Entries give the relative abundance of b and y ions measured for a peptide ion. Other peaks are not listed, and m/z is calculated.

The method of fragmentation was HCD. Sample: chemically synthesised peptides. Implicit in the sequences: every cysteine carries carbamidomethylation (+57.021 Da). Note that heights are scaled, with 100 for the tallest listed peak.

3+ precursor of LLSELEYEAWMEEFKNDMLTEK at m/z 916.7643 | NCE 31
(147.113 | 23.4) [y1],(227.175 | 100.0) [b2],(276.155 | 20.7) [y2]
(314.207 | 22.2) [b3],(377.203 | 58.5) [y3],(443.250 | 29.1) [b4]
(490.287 | 18.3) [y4],(621.328 | 29.9) [y5],(692.327 | 6.1) [y11^2]
(736.355 | 12.6) [y6],(757.847 | 11.6) [y12^2],(850.398 | 36.8) [y7]
(850.887 | 24.1) [y13^2],(886.405 | 31.5) [y14^2],(950.926 | 26.9) [y15^2]
(978.492 | 25.6) [y8],(1032.458 | 51.8) [y16^2],(1096.979 | 33.9) [y17^2]
(1125.561 | 30.4) [y9],(1153.521 | 23.5) [y18^2],(1218.043 | 7.8) [y19^2]
(1254.604 | 25.5) [y10],(1261.559 | 39.7) [y20^2],(1365.640 | 7.8) [b11]
(1383.646 | 40.9) [y11],(1514.687 | 44.9) [y12],(1700.766 | 23.9) [y13]
(1771.803 | 15.8) [y14],(1900.846 | 6.6) [y15]

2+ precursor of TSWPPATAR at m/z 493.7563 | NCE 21
(175.119 | 0.7) [y1],(189.087 | 5.8) [b2],(258.150 | 2.1) [y5^2]
(306.677 | 58.3) [y6^2],(375.166 | 7.9) [b3],(399.716 | 51.0) [y7^2]
(443.233 | 0.8) [y8^2],(472.219 | 1.9) [b4],(515.294 | 16.6) [y5]
(612.346 | 100.0) [y6],(640.309 | 0.6) [b6],(798.426 | 10.1) [y7]

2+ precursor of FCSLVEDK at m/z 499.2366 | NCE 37
(147.113 | 39.3) [y1],(262.140 | 100.0) [y2],(308.106 | 23.6) [b2]
(391.182 | 57.3) [y3],(395.138 | 8.5) [b3],(490.251 | 60.2) [y4]
(603.335 | 17.9) [y5],(690.367 | 73.7) [y6],(850.398 | 30.1) [y7]

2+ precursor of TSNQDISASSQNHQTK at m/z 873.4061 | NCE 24
(248.160 | 9.1) [y2],(431.188 | 12.4) [b4],(513.278 | 10.9) [y4]
(546.215 | 19.6) [b5],(627.321 | 13.4) [y5],(659.299 | 29.2) [b6]
(722.345 | 12.9) [y13^2],(779.366 | 26.9) [y14^2],(822.882 | 10.8) [y15^2]
(842.411 | 22.9) [y7],(929.444 | 30.7) [y8],(1000.481 | 22.6) [y9]
(1087.513 | 100.0) [y10],(1200.597 | 19.1) [y11],(1315.624 | 16.8) [y12]

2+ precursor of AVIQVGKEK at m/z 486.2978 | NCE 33
(147.113 | 8.8) [y1],(171.113 | 49.8) [b2],(276.155 | 9.9) [y2]
(284.197 | 10.5) [b3],(344.703 | 6.3) [y6^2],(401.245 | 41.9) [y7^2]
(404.250 | 6.6) [y3],(412.255 | 6.5) [b4],(413.245 | 3.6) [b8^2]
(450.779 | 8.5) [y8^2],(461.272 | 53.8) [y4],(511.324 | 2.3) [b5]
(560.340 | 82.4) [y5],(688.399 | 63.3) [y6],(801.483 | 100.0) [y7]
(825.483 | 2.3) [b8],(900.551 | 2.4) [y8]

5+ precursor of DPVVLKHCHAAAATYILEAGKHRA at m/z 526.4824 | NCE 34
(192.111 | 2.5) [y3^2],(213.087 | 17.4) [b2],(246.156 | 7.3) [y2]
(256.159 | 1.7) [y4^2],(284.669 | 8.3) [y5^2],(294.503 | 1.3) [y8^3]
(312.155 | 30.8) [b3],(320.188 | 33.2) [y6^2],(332.198 | 3.1) [y9^3]
(383.215 | 26.9) [y3],(384.709 | 28.8) [y7^2],(386.552 | 3.8) [y10^3]
(395.235 | 1.9) [b7^2],(410.213 | 6.1) [b11^3],(411.224 | 14.6) [b4]
(420.235 | 2.2) [y11^3],(433.892 | 3.3) [b12^3],(441.251 | 100.0) [y8^2]
(457.571 | 1.4) [b13^3],(475.250 | 1.4) [b8^2],(491.272 | 4.4) [y14^3]
(497.793 | 64.0) [y9^2],(511.310 | 5.0) [y4],(524.308 | 3.1) [b5]
(568.331 | 24.7) [y5],(579.325 | 31.6) [y10^2],(583.303 | 2.2) [b16^3]
(614.816 | 10.2) [b11^2],(629.849 | 11.7) [y11^2],(639.369 | 28.5) [y6]
(650.335 | 17.2) [b12^2],(659.667 | 1.2) [y18^3],(665.367 | 4.3) [y12^2]
(685.854 | 15.1) [b13^2],(700.886 | 5.9) [y13^2],(736.377 | 10.8) [b14^2]
(768.411 | 22.2) [y7],(817.909 | 2.6) [b15^2],(881.495 | 13.5) [y8]
(994.579 | 2.4) [y9]

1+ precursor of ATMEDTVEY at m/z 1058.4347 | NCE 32
(173.092 | 24.2) [b2],(182.081 | 6.7) [y1],(304.133 | 18.8) [b3]
(311.124 | 16.6) [y2],(433.175 | 75.8) [b4],(548.202 | 66.8) [b5]
(649.250 | 100.0) [b6],(748.318 | 22.4) [b7]

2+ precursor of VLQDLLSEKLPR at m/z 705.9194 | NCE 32
(175.119 | 7.5) [y1],(213.160 | 31.2) [b2],(272.172 | 43.6) [y2]
(341.218 | 12.3) [b3],(365.216 | 3.4) [y6^2],(385.256 | 23.5) [y3]
(421.758 | 3.5) [y7^2],(456.245 | 28.8) [b4],(478.300 | 12.5) [y8^2]
(513.351 | 29.3) [y4],(535.814 | 10.2) [y9^2],(569.329 | 12.6) [b5]
(570.337 | 2.8) [b10^2],(599.843 | 52.2) [y10^2],(642.393 | 19.5) [y5]
(656.385 | 41.7) [y11^2],(682.413 | 3.7) [b6],(729.425 | 100.0) [y6]
(769.445 | 1.4) [b7],(842.509 | 81.7) [y7],(898.488 | 1.5) [b8]
(955.594 | 37.6) [y8],(1026.583 | 0.5) [b9],(1070.620 | 69.4) [y9]
(1139.667 | 5.6) [b10],(1198.679 | 48.1) [y10],(1236.720 | 0.7) [b11]
(1311.763 | 3.3) [y11]

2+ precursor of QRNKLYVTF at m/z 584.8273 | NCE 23
(166.086 | 58.6) [y1],(267.134 | 53.0) [y2],(451.764 | 51.7) [b7^2]
(502.288 | 100.0) [b8^2],(640.389 | 12.1) [b5],(803.452 | 16.8) [b6]
(902.521 | 40.3) [b7],(1040.589 | 30.8) [y8]

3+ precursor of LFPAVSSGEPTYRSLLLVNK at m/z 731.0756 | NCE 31
(147.113 | 13.7) [y1],(261.156 | 65.7) [y2],(261.160 | 65.7) [b2]
(358.213 | 2.2) [b3],(360.224 | 21.3) [y3],(429.250 | 2.2) [b4]
(473.308 | 11.3) [y4],(528.318 | 1.9) [b5],(586.392 | 1.4) [y5]
(652.390 | 24.9) [y11^2],(702.382 | 4.8) [b7],(716.912 | 4.2) [y12^2]
(745.422 | 18.3) [y13^2],(788.938 | 31.4) [y14^2],(832.454 | 100.0) [y15^2]
(881.989 | 68.9) [y16^2],(917.507 | 45.4) [y17^2],(966.033 | 47.2) [y18^2]
(966.035 | 47.2) [b18^2],(1303.773 | 10.6) [y11],(1432.816 | 1.5) [y12]

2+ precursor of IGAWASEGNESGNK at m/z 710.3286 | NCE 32
(147.113 | 15.7) [y1],(171.113 | 59.5) [b2],(242.150 | 41.4) [b3]
(261.156 | 7.3) [y2],(318.177 | 13.9) [y3],(405.209 | 39.2) [y4]
(428.229 | 14.8) [b4],(499.266 | 13.5) [b5],(534.252 | 10.6) [y5]
(589.757 | 4.5) [y11^2],(648.295 | 10.6) [y6],(705.316 | 52.1) [y7]
(715.341 | 4.0) [b7],(834.359 | 27.4) [y8],(921.391 | 100.0) [y9]
(992.428 | 92.3) [y10],(1178.507 | 18.4) [y11],(1306.566 | 14.7) [y13]

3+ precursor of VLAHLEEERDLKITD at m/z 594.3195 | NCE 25
(134.045 | 24.6) [y1],(213.160 | 61.8) [b2],(235.092 | 29.2) [y2]
(461.237 | 25.8) [b8^2],(495.267 | 35.1) [y8^2],(596.801 | 14.0) [b10^2]
(680.851 | 28.0) [y11^2],(717.391 | 27.7) [b12^2],(749.381 | 32.3) [y12^2]
(773.933 | 18.4) [b13^2],(784.899 | 100.0) [y13^2],(841.441 | 12.4) [y14^2]

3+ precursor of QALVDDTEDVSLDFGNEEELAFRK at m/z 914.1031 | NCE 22
(147.113 | 25.8) [y1],(200.103 | 20.2) [b2],(313.187 | 24.0) [b3]
(412.255 | 9.5) [b4],(827.907 | 14.8) [y14^2],(877.441 | 29.1) [y15^2]
(999.476 | 27.5) [y17^2],(1050.000 | 14.4) [y18^2],(1107.513 | 20.6) [y19^2]
(1165.027 | 100.0) [y20^2],(1192.596 | 15.4) [y10],(1214.561 | 44.4) [y21^2]
(1271.103 | 28.1) [y22^2]